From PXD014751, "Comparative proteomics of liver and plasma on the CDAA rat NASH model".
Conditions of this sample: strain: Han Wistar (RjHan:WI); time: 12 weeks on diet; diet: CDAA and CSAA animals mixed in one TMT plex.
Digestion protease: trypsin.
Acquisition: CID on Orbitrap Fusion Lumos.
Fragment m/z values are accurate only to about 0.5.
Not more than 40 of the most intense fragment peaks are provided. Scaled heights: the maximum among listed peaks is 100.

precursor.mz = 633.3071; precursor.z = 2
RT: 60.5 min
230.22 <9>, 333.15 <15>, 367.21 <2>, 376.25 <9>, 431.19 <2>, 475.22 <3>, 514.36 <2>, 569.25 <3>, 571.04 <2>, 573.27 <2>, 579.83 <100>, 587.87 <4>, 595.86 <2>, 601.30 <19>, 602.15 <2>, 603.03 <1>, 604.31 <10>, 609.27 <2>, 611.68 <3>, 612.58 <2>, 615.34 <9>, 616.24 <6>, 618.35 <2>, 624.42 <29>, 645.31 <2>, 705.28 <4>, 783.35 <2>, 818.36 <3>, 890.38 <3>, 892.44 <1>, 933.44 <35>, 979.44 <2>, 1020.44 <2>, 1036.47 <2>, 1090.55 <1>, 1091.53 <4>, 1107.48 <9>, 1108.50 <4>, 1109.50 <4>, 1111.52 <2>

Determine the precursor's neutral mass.
It is 1264.600 Da, since (m/z − 1.00728) × 2 gives that value.

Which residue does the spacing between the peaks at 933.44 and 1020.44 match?
The difference is 87.00, which corresponds to serine (S), residue mass 87.03.

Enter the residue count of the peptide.
10 residues in total.

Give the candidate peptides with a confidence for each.
[+229.1629]-GSGC[+57.0215]NLDSAR - 99%

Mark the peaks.
333.15 y3; 705.28 b5; 933.44 b7; 1020.44 b8; 1091.53 b9; 573.27 b4-H2O; 624.42 p-H2O++

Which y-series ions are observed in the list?
y3.

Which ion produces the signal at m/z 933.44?
The identity of the m/z 933.44 peak is b7: the first 7 residues (GSGCNLD), charge 1+.

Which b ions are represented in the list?
b5, b7, b8 and b9.

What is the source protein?
L-lactate dehydrogenase B chain (Ldhb, P42123), residues 161 to 170; it is shared, with other genes numbering 5.